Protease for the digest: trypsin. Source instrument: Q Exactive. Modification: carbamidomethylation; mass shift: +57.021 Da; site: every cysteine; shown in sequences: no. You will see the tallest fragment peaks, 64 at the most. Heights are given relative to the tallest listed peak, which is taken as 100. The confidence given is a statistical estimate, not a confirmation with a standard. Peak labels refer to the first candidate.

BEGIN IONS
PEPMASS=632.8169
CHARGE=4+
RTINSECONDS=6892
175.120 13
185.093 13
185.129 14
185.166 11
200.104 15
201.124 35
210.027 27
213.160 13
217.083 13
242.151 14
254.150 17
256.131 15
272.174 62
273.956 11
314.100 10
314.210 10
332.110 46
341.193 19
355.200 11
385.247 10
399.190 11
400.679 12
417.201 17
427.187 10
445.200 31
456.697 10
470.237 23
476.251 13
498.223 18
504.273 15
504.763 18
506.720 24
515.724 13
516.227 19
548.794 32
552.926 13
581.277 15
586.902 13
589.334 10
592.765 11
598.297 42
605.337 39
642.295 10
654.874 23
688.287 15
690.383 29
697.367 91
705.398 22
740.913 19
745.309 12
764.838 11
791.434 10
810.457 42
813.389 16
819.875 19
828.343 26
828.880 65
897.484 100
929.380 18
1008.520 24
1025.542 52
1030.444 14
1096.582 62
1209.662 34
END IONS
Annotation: 185.129 int. IA, 185.166 int. VL-CO, 200.104 y5+++, 201.124 int. TV, 213.160 int. VL, 217.083 b2, 242.151 int. IAG, 314.100 b3-H2O, 314.210 int. TVL, 332.110 b3, 341.193 y3, 385.247 int. ATVL, 417.201 a4, 427.187 b4-H2O, 445.200 b4, 470.237 y4, 498.223 b5-H2O, 504.273 y9-H2O++, 504.763 y9-NH3++, 516.227 b5, 548.794 y10++, 581.277 y5-NH3, 598.297 y5, 605.337 y11++, 654.874 y12++, 688.287 b7, 697.367 y6, 705.398 y13++, 740.913 y14++, 745.309 b8, 791.434 y15++, 810.457 y7, 828.343 b9-H2O, 897.484 y8, 929.380 b10-H2O, 1008.520 y9-NH3, 1025.542 y9, 1030.444 b11-H2O, 1096.582 y10, 1209.662 y11
Best match: TN(deam)DIAGDGTTTATVLAQSIVQEGHK
Assignment confidence: 0.98
Modified residues: deamidation on N2 | Theoretical neutral mass: 2527.2402 Da | Precursor error: -0.7 ppm | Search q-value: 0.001 | Order taken from the database: T1-N2, G6-D7, G23-K25